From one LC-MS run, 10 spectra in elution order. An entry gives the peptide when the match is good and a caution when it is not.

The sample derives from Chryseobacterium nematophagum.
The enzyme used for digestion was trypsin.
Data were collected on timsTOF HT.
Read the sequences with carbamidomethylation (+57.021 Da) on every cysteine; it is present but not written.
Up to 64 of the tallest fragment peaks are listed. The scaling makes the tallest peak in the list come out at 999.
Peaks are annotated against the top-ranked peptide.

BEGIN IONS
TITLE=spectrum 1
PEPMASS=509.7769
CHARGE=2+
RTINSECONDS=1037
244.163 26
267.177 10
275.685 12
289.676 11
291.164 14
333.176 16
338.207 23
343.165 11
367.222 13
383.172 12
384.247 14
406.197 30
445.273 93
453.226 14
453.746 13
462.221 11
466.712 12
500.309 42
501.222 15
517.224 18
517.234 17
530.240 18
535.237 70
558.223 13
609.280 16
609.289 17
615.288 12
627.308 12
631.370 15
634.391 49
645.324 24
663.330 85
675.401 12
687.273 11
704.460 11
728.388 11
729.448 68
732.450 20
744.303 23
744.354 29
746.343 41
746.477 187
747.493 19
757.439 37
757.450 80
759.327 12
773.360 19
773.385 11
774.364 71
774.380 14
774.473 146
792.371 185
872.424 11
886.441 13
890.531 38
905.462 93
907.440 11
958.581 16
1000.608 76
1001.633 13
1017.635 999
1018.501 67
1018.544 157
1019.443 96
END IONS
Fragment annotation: 291.164 y3; 338.207 b3-18; 406.197 y4; 453.226 y8^2; 517.224 y5-18; 535.237 y5; 645.324 y6-18; 663.330 y6; 728.388 b6; 774.364 y7-18; 792.371 y7; 872.424 b8; 905.462 y8; 1018.544 prec
Possible sequences: {"LLEKEDGSK": "99%"}

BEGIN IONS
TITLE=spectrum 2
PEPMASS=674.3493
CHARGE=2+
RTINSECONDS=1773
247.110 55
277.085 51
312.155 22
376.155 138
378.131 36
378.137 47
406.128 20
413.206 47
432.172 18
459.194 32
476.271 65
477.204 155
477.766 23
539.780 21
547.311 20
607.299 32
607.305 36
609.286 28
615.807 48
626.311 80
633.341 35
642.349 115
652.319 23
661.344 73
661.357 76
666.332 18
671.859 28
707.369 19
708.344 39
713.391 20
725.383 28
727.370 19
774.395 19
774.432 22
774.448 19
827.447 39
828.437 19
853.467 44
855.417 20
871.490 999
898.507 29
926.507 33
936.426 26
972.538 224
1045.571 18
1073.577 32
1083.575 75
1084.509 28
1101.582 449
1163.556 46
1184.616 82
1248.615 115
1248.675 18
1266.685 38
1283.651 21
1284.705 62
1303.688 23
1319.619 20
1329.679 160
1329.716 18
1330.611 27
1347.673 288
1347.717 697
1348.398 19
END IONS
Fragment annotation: 247.110 b2; 277.085 M(+15.99)E internal; 312.155 b3-64; 376.155 b3; 378.131 M(+15.99)ET internal; 413.206 b4-64; 459.194 b4-18; 476.271 y4; 477.204 b4; 477.766 y9-18^2; 547.311 y5; 615.807 y11-18^2; 642.349 prec-64^2; 661.357 y6; 774.432 y7; 871.490 y8; 972.538 y9; 1083.575 y10-18; 1084.509 b10-18; 1101.582 y10; 1184.616 y11-64; 1248.615 y11
Possible sequences: {"VM(+15.99)ETPLNATEVK": "99%"}

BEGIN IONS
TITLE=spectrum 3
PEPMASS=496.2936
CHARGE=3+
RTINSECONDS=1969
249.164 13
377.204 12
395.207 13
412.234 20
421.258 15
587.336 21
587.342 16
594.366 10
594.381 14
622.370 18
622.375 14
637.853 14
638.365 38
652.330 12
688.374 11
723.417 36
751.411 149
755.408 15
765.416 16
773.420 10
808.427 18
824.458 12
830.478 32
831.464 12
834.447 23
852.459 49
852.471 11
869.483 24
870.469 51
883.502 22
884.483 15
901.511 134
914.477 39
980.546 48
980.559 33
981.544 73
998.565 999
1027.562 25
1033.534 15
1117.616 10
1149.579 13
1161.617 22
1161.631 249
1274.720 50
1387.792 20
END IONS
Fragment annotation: 377.204 y3; 412.234 PASR internal; 587.342 y5; 622.370 PASRPL internal; 637.853 y11^2; 830.478 y7; 883.502 b8-17; 884.483 y8-17; 901.511 y8; 980.559 b9-17; 981.544 y9-17; 998.565 y9; 1161.631 y10; 1274.720 y11; 1387.792 y12
Possible sequences: {"VIIYPASRPLETK": "99%"}

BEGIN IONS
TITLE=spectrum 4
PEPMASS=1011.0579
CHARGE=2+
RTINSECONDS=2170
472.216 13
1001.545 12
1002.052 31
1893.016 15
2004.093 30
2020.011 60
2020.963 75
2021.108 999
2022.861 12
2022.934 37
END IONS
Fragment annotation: 472.216 b4; 1002.052 prec-18^2; 1893.016 y17; 2021.108 prec
Possible sequences: {"KNNDKVYNSLITGNLTVK": "60%"}

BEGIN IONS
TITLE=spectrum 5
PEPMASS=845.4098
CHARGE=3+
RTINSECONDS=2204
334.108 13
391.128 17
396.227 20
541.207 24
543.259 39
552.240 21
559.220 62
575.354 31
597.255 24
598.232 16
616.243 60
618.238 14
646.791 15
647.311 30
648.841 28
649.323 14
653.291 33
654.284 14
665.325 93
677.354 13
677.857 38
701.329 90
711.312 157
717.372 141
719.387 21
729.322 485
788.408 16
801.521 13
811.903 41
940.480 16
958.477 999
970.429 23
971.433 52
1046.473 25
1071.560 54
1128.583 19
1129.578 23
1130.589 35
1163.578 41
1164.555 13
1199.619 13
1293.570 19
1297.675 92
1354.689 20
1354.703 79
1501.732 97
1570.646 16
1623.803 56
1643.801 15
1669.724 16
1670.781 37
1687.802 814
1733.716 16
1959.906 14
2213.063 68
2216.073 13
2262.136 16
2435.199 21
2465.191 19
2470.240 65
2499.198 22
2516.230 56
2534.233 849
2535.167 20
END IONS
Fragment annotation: 575.354 y5; 597.255 b10^2; 646.791 b11^2; 653.291 b6; 801.521 y7; 971.433 b16-18^2; 1046.473 b9; 1163.578 y19^2; 1570.646 b13; 1669.724 b14-64; 1733.716 b14; 1959.906 b16; 2213.063 y18; 2262.136 y19-64; 2534.233 prec
Possible sequences: {"AHLTDDQHQM(+15.99)VYDYLISVNKK": "90%"}

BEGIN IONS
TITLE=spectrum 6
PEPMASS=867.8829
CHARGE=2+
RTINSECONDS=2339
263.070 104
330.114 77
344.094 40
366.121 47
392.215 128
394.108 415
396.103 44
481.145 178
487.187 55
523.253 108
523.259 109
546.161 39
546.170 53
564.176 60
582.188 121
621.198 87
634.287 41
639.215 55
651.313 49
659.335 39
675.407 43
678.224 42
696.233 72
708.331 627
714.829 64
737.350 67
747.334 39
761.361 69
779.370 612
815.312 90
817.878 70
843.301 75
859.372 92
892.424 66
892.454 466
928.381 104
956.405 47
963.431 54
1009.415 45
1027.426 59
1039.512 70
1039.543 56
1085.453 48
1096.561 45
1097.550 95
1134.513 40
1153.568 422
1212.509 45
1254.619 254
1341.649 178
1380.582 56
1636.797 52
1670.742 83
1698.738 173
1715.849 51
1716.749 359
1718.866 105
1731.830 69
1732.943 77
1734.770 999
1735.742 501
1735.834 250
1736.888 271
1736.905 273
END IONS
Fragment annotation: 263.070 b2; 330.114 b3-64; 366.121 a3; 392.215 y4; 394.108 b3; 481.145 b4; 523.253 y5; 564.176 b5-18; 582.188 b5; 621.198 b6-18; 634.287 y6-17; 639.215 b6; 651.313 y6; 678.224 b7-18; 696.233 b7; 708.331 y7; 761.361 y8-18; 779.370 y8; 815.312 a8; 843.301 b8; 859.372 prec-17^2; 892.454 y9; 1009.415 b10-18; 1027.426 b10; 1039.512 y10; 1096.561 y11; 1153.568 y12; 1212.509 b12; 1254.619 y13; 1341.649 y14
Possible sequences: {"M(+15.99)DMSTGGFLAGQMGSTK": "90%", "MDM(+15.99)STGGFLAGQMGSTK": "10%"}
Localization is not certain.

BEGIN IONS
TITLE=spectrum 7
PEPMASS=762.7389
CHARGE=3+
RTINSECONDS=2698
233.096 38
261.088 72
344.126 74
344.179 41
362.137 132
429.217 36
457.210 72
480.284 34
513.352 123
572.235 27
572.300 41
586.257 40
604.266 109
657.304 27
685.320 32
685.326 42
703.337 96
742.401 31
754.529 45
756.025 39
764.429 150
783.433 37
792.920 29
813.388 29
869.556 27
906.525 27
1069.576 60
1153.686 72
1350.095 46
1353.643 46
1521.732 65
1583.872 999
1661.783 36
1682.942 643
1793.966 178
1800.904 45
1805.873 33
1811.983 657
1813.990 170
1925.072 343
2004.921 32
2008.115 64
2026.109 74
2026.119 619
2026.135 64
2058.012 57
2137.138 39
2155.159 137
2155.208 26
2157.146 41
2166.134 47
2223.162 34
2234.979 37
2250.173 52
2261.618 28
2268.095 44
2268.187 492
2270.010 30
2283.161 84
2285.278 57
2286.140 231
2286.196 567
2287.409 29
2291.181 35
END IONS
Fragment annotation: 233.096 a2; 261.088 b2; 344.126 b3-18; 344.179 ETI internal; 362.137 b3; 457.210 b4-18; 513.352 y4; 586.257 b5-18; 604.266 b5; 685.320 b6-18; 703.337 b6; 754.529 y6; 783.433 y13-18^2; 869.556 y7; 1069.576 y18-17^2; 1153.686 y9; 1583.872 y13; 1682.942 y14; 1793.966 y15-18; 1811.983 y15; 1925.072 y16; 2008.115 y17-18; 2026.109 y17; 2137.138 y18-18; 2155.159 y18; 2286.196 prec
Possible sequences: {"METIEVGPFEFHDKIPLKR": "99%"}

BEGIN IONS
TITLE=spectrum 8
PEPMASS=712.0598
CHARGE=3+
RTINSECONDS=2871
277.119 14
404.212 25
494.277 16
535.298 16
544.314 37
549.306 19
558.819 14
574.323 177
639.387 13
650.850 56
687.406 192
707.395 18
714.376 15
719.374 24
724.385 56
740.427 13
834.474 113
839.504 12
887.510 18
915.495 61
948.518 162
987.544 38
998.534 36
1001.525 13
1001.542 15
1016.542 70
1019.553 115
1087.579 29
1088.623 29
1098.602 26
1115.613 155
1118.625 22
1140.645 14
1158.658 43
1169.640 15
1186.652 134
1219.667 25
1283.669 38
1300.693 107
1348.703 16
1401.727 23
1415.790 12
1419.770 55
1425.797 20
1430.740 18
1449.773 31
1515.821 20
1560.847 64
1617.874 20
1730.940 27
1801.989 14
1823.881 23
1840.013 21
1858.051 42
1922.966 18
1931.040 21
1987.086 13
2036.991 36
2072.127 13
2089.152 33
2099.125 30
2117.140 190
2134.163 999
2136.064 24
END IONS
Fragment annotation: 277.119 b2; 404.212 y4; 549.306 b10-18^2; 574.323 y6; 650.850 b12^2; 687.406 y7; 719.374 b6; 724.385 b13^2; 834.474 y8; 915.495 b8; 948.518 y9; 998.534 b9-18; 1001.542 y10-18; 1016.542 b9; 1019.553 y10; 1115.613 b10; 1118.625 y11; 1158.658 a11; 1186.652 b11; 1219.667 y12; 1283.669 b12-17; 1300.693 b12; 1415.790 y14; 1430.740 b13-17; 1560.847 b14; 1617.874 b15; 1730.940 b16; 1801.989 b17; 1858.051 y18; 1931.040 b18; 1987.086 y19; 2134.163 prec
Possible sequences: {"FEDKKAPVTVANFIGLAEGK": "99%"}

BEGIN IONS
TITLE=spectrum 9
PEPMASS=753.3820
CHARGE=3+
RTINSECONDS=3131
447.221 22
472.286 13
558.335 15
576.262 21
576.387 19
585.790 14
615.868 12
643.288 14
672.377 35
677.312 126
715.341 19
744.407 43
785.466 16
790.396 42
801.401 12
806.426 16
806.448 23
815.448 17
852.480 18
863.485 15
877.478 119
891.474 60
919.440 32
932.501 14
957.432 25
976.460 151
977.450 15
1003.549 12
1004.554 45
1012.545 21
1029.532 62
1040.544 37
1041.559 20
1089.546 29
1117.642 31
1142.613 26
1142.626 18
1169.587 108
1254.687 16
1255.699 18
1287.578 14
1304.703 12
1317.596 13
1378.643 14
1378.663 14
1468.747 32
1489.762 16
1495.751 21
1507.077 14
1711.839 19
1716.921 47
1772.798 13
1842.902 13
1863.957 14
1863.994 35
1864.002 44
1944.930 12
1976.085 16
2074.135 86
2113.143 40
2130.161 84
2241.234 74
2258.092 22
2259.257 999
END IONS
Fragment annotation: 447.221 y4; 576.262 y5; 576.387 b5; 677.312 y6; 790.396 y7; 806.448 b7; 877.478 b8; 919.440 y8; 976.460 y9; 1012.545 a9; 1040.544 b9; 1089.546 y10; 1169.587 b10; 1468.747 b13
Possible sequences: {"VLHLLDDAYEIGEITEGNEK": "99%"}

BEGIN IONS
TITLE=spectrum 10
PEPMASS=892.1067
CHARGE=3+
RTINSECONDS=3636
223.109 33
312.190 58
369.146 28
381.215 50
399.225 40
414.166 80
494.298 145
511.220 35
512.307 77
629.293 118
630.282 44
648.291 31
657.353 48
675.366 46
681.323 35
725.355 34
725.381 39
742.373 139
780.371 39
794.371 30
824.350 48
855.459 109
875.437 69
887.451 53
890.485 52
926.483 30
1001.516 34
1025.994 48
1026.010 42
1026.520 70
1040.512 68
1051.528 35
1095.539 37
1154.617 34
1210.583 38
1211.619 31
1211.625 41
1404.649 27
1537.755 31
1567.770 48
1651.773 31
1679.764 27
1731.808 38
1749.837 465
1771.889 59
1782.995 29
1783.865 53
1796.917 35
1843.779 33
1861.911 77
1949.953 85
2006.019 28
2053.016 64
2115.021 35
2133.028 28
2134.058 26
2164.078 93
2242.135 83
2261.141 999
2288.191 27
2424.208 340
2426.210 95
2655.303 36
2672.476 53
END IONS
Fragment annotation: 223.109 a2; 312.190 PLT internal; 399.225 PLTS internal; 414.166 b3; 511.220 b4; 512.307 PLTSI internal; 629.293 y5; 725.355 b6; 742.373 y6; 794.371 b7-18; 855.459 y7; 875.437 y15^2; 926.483 y8; 1026.010 y18^2; 1026.520 y18^2 iso1; 1154.617 y10; 1211.625 y11; 1537.755 y13; 1731.808 y15-18; 1749.837 y15; 1949.953 y17; 2115.021 b19-18; 2133.028 b19; 2164.078 y19; 2261.141 y20; 2424.208 y21
Possible sequences: {"SYYPLTSIPDYYGIDALLSEEHK": "99%"}